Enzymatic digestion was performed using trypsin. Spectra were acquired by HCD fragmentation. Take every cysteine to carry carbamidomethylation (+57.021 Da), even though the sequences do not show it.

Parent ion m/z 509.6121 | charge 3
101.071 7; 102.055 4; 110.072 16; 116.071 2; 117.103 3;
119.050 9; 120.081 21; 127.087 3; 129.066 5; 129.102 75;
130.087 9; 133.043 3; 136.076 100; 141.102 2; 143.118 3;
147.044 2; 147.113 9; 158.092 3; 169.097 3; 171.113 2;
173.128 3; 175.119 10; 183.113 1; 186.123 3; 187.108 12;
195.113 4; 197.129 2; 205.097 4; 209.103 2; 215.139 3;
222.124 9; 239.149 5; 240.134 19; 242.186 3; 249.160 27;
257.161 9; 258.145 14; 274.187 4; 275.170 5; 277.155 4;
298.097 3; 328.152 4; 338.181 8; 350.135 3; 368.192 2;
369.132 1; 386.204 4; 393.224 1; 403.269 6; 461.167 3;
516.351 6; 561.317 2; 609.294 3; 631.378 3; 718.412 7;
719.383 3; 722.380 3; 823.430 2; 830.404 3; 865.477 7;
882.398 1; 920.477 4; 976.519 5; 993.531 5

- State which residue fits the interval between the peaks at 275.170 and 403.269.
  The gap equals 128.099 and corresponds to lysine (K), which has a residue mass of 128.095.

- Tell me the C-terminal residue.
  K = lysine.

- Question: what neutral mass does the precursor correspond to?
  With 1.00728 as the proton mass, (m/z − 1.00728) × 3 = 1525.814 Da.

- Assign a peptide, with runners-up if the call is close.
  YLEKQFSDLKQK (very strong)

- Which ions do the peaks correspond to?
  imm. Q 101.071
imm. E 102.055
imm. F 120.081
y1-18 129.102
y1-17 130.087
imm. Y 136.076
y1 147.113
internal LK 242.186
a2 249.160
y2-18 257.161
y2-17 258.145
y2 275.170
b2 277.155
internal FSD 350.135
internal EKQ-18 368.192
internal EKQ 386.204
y3 403.269
y4 516.351
y9(2+) 561.317
y5 631.378
y6 718.412
y7 865.477
y8-17 976.519
y8 993.531

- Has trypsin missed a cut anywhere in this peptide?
  2 (after K4 and K10).